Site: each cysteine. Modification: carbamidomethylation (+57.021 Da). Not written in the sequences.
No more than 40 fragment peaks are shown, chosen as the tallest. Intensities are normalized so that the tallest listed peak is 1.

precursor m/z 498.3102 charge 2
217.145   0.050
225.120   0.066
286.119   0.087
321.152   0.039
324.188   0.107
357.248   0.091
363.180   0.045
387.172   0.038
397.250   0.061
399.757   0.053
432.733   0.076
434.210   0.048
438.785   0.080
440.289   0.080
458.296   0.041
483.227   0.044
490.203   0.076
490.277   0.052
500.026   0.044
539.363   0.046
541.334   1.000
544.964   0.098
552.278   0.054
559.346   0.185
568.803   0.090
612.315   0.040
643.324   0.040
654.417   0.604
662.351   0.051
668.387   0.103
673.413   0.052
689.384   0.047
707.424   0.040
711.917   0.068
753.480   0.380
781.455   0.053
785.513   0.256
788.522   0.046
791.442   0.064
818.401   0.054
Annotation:
  357.248 y3 +LPK
  541.334 y5 +PS
  654.417 y6 +L
  753.480 y7 +V
  225.120 b2-H2O
  324.188 b3-H2O
ID: ELVLPSLPK
Reliability: 0.98
Modifications: none | Molecular formula: C47H82N10O13 | Error: -0.4 ppm | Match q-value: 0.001 | Protein: GspD-like type II secretion system secretin protein (Fjoh_0618, A5FMB4) | Location: 339-347 | Neutral mass: 994.606 Da | Peptide ends: one end was not made by the enzyme | Order not shown by the fragments: E1-L2, P5-S6, L7-K9

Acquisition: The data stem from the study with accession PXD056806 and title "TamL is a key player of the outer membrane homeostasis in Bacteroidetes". Species: Flavobacterium johnsoniae. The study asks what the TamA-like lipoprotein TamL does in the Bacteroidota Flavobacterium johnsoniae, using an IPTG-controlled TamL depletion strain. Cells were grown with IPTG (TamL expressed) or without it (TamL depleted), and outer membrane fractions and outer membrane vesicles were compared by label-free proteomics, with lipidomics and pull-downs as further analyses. Peptides were generated by digestion with trypsin. MS/MS acquired on timsTOF Pro.